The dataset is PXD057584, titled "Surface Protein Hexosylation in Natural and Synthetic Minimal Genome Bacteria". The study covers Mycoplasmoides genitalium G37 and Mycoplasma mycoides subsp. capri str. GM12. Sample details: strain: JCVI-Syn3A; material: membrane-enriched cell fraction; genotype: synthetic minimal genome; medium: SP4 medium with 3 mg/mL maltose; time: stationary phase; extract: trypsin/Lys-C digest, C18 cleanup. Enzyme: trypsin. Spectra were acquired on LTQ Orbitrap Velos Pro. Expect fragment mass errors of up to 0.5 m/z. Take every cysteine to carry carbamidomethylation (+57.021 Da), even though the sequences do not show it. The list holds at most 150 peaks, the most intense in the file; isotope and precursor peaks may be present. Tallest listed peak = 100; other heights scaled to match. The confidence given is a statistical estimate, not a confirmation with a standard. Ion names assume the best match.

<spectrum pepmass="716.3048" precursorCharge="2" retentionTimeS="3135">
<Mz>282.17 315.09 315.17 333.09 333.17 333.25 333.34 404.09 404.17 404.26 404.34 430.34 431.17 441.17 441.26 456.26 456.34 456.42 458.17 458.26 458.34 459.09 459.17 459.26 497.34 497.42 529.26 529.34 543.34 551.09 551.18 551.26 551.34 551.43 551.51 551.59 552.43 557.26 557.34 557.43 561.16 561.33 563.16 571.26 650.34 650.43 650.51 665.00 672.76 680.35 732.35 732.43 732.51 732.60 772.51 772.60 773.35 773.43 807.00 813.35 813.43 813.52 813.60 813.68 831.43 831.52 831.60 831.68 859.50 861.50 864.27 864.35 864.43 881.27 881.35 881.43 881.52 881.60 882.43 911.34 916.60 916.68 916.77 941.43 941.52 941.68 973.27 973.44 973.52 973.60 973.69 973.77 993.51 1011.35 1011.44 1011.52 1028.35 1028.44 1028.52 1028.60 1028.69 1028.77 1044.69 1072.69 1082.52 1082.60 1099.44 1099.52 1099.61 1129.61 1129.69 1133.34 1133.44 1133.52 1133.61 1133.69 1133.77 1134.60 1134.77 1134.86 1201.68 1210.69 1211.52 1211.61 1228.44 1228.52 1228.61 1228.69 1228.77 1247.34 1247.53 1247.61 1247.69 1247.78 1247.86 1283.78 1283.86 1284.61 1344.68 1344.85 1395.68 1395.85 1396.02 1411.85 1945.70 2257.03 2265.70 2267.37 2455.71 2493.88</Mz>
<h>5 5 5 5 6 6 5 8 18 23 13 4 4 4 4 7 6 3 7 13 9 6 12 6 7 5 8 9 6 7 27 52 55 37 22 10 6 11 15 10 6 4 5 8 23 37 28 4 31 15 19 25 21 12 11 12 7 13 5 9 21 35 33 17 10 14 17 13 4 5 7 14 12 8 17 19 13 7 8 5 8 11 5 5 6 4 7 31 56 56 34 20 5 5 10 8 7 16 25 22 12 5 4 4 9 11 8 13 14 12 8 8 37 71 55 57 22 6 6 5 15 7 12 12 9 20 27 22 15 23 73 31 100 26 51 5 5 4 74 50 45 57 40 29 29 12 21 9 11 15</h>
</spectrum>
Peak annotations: 1247.69 is y10, 1344.68 is y11, 1133.52 is y9, 973.60 is y8, 551.34 is y5, 650.43 is y6, 813.52 is y7, 672.76 is y11++, 1228.61 is b10, 1028.52 is b8, 404.26 is y4, 881.43 is b7, 864.35 is b7-NH3, 1099.61 is b9, 1211.52 is b10-NH3, 1082.60 is b9-NH3, 1011.44 is b8-NH3, 1210.69 is b10-H2O, 333.25 is y3, 282.17 is b3-NH3, 315.17 is y3-H2O, 431.17 is a4, 441.17 is b4-H2O
Ranking:
1) SPNCCYVFAEGK (very strong)
Mods: only the fixed ones
Error: -0.6 ppm
Matched intensity: 25%
Cleavages seen: 10 of 11
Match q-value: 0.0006
Precursor neutral mass: 1430.595 Da
Cleavage: one end was not made by the enzyme
Order taken from the database: G11-K12